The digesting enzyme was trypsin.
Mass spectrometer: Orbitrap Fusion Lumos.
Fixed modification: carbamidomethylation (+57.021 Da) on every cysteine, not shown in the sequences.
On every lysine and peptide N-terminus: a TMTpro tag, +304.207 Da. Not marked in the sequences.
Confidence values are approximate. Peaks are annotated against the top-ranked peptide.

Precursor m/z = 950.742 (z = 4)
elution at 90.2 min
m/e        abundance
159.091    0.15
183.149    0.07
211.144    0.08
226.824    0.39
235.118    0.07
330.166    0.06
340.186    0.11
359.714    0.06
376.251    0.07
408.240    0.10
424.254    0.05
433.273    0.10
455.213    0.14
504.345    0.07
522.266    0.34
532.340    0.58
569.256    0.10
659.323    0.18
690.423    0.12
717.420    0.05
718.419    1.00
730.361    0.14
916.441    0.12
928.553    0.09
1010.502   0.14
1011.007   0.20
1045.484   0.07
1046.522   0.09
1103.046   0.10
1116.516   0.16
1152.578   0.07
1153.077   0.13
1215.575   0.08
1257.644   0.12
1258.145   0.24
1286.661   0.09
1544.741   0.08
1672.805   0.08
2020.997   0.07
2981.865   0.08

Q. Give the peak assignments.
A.
159.091	Imm-W
183.149	internal PL-28
211.144	internal PL
235.118	internal PH
330.166	y5^2
340.186	internal PLE
376.251	b1
424.254	internal NPLV
433.273	b2
455.213	internal PLED
504.345	a3
522.266	y4
532.340	b3
569.256	internal PLEDN
659.323	y5
690.423	a4
718.419	b4
730.361	y6
916.441	y7
928.553	b6
1010.502	y17^2
1011.007	y17^2+i
1045.484	y8
1103.046	y19^2
1116.516	y9
1152.578	y20^2
1153.077	y20^2+i
1257.644	y22^2
1258.145	y22^2+i
1286.661	b9
1544.741	y13
1672.805	y14

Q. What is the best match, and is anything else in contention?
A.
#1 AGVWPLEDNPLVNAPHIQSELVAEWAHPYSR: very strong